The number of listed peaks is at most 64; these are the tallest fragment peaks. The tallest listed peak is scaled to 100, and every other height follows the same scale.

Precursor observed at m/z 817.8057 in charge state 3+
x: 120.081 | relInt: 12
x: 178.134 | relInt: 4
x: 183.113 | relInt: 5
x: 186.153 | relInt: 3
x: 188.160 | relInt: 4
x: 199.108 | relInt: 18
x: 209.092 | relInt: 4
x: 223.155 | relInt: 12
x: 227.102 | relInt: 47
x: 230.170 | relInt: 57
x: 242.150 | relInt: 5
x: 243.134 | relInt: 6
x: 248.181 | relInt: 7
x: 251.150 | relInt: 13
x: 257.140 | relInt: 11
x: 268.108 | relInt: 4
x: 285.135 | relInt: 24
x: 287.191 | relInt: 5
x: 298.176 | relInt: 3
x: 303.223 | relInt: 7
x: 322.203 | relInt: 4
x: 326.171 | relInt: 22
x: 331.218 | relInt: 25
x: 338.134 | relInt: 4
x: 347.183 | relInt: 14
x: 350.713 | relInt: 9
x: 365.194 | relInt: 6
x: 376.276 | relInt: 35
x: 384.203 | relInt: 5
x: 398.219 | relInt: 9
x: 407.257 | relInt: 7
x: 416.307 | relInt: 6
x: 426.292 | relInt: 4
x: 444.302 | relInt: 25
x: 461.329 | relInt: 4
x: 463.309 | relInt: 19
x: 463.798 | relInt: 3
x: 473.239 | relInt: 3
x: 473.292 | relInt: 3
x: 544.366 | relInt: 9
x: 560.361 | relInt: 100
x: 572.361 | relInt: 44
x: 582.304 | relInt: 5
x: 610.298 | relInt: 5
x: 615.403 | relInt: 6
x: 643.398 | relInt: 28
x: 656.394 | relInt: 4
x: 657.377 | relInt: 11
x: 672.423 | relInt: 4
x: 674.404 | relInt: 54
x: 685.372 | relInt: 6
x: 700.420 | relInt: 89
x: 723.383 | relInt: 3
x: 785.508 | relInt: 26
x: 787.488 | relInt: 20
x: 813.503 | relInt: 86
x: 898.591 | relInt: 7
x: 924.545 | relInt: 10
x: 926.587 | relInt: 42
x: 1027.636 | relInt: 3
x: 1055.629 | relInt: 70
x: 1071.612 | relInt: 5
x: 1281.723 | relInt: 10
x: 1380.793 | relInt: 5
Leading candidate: [TMT6plex]-TLQAGLLEPEVFHLNPSK[TMT6plex] (confidence 99%)
Mods: a TMT 6/10/11-plex tag on the N-terminus and a TMT 6/10/11-plex tag on K18; Molecular formula: C107[13C]8H185N25[15N]2O31; Monoisotopic mass: 2450.3939 Da; Intensity explained: 91%; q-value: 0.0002; Protein match: Carnitine O-palmitoyltransferase 2, mitochondrial (Cpt2, P18886); Neutral mass: 2450.395 Da
Marked peaks:
120.081  imm(F)
199.108  internal EP-CO
209.092  internal EP-H2O
223.155  y2-H2O++
227.102  internal EP
230.170  tag ion
242.150  internal LQ
243.134  internal LE
251.150  internal HL
257.140  internal FH-CO
285.135  internal FH
303.223  a1
326.171  internal PEV
331.218  b1
365.194  internal HLN
376.276  y1
384.203  internal VFH
398.219  internal FHL
416.307  a2
426.292  b2-H2O
444.302  b2
463.309  y2
473.239  internal PEVF
544.366  a3
560.361  y3
572.361  b3
610.298  internal PEVFH
615.403  a4
643.398  b4
656.394  y4-H2O
657.377  y4-NH3
672.423  a5
674.404  y4
700.420  b5
723.383  internal PEVFHL
785.508  a6
787.488  y5
813.503  b6
898.591  a7
924.545  y6
926.587  b7
1027.636  a8
1055.629  b8
1071.612  y7
1281.723  b10
1380.793  b11

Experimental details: The sample originates from Rattus norvegicus. Experimental condition: material: whole brain. Enzymatic digestion was performed using trypsin. MS2 spectra: HCD, acquired on Orbitrap Fusion.